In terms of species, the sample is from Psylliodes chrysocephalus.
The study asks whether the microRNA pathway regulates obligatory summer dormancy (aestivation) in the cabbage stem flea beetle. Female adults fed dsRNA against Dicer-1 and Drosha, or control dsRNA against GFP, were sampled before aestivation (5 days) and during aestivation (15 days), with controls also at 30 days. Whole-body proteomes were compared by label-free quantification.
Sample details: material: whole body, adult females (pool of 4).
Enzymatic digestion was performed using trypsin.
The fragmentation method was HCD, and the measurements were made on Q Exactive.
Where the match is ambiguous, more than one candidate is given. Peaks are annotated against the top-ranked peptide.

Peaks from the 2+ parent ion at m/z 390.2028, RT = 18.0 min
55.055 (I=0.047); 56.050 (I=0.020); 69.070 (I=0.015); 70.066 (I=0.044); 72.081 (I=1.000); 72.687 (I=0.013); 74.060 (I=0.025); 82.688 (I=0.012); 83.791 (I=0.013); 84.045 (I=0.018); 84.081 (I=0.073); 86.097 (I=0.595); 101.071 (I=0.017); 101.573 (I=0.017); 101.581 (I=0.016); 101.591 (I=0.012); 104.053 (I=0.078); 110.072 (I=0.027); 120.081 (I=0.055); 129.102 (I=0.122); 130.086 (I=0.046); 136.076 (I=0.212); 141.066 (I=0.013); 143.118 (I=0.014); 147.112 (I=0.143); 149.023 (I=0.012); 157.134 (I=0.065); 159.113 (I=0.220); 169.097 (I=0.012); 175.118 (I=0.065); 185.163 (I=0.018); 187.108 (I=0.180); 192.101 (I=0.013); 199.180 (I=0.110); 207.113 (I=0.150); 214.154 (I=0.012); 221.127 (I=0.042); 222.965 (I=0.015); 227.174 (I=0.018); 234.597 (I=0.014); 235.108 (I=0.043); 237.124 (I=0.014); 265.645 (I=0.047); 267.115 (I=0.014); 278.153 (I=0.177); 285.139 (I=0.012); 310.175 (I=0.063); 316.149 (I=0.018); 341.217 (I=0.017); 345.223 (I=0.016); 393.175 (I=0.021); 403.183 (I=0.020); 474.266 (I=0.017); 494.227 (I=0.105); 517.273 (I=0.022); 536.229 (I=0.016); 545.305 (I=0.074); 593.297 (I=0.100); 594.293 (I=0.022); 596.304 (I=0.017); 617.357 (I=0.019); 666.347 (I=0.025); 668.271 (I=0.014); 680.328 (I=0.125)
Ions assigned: 147.112 [y1 +K]; 278.153 [y2 +M]; 494.227 [y4 +TD]; 593.297 [y5 +V]; 680.328 [y6 +S]; 187.108 [b2 +VS]; 129.102 [y1-H2O]; 130.086 [y1-NH3]; 169.097 [b2-H2O]; 159.113 [a2]; 316.149 [int(VTD)]; 403.183 [int(SVTD)]; 72.081 [immonium V]; 74.060 [immonium T]; 84.081 [immonium K-NH3]; 104.053 [immonium M]
Match: VSVTDMK 0.99
Modifications: none
Calculated mass: 778.3895 Da
Mass error: +2.0 ppm
Intensity explained: 53%
Bond coverage: 5 of 6
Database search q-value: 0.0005
From protein: Cytoplasmic aconitate hydratase (PSYICH_LOCUS13773, A0A9P0DBD9)
Location: 385-391
Observed mass: 778.391 Da
Order taken from the database: T4-D5